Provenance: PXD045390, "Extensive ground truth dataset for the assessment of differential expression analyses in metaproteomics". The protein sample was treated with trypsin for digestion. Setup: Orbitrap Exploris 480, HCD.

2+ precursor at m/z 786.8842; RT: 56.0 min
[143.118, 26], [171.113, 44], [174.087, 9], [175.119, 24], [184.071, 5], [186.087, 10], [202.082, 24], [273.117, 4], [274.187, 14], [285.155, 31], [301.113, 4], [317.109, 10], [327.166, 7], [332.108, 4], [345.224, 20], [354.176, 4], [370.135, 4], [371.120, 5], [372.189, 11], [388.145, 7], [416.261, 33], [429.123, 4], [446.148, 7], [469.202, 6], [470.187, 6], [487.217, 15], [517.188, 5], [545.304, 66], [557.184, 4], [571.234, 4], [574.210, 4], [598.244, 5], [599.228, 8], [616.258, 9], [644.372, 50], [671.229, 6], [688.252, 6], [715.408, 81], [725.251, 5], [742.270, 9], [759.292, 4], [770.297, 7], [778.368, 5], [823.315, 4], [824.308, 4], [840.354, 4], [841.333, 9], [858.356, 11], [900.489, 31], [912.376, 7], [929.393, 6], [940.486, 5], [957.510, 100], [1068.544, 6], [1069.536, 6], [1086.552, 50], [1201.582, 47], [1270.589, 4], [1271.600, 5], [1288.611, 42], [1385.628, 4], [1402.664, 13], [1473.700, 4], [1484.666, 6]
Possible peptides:
1. VANSDEGNAAVEAAVR (99%)
Elemental formula: C63H105N21O26 | Bonds covered: 14 of 15 | Neutral mass: 1571.754 Da
What each peak is:
| m/z | ion |
|---|---|
| 143.118 | a2 |
| 171.113 | b2 |
| 174.087 | int NS-CO |
| 175.119 | y1 |
| 184.071 | int NS-H2O |
| 186.087 | int AN |
| 202.082 | int NS |
| 273.117 | int ANS |
| 274.187 | y2 |
| 285.155 | b3 |
| 301.113 | int EGN |
| 317.109 | int NSD |
| 332.108 | int SDE |
| 345.224 | y3 |
| 354.176 | b4-H2O |
| 372.189 | b4 |
| 388.145 | int ANSD |
| 416.261 | y4 |
| 446.148 | int NSDE |
| 469.202 | b5-H2O |
| 470.187 | b5-NH3 |
| 487.217 | b5 |
| 545.304 | y5 |
| 598.244 | b6-H2O |
| 599.228 | b6-NH3 |
| 616.258 | b6 |
| 644.372 | y6 |
| 715.408 | y7 |
| 770.297 | b8-NH3 |
| 778.368 | precursor-NH3^2+ |
| 840.354 | b9-H2O |
| 841.333 | b9-NH3 |
| 858.356 | b9 |
| 900.489 | y9 |
| 912.376 | b10-NH3 |
| 929.393 | b10 |
| 940.486 | y10-NH3 |
| 957.510 | y10 |
| 1068.544 | y11-H2O |
| 1069.536 | y11-NH3 |
| 1086.552 | y11 |
| 1201.582 | y12 |
| 1288.611 | y13 |
| 1385.628 | y14-NH3 |
| 1402.664 | y14 |
| 1473.700 | y15 |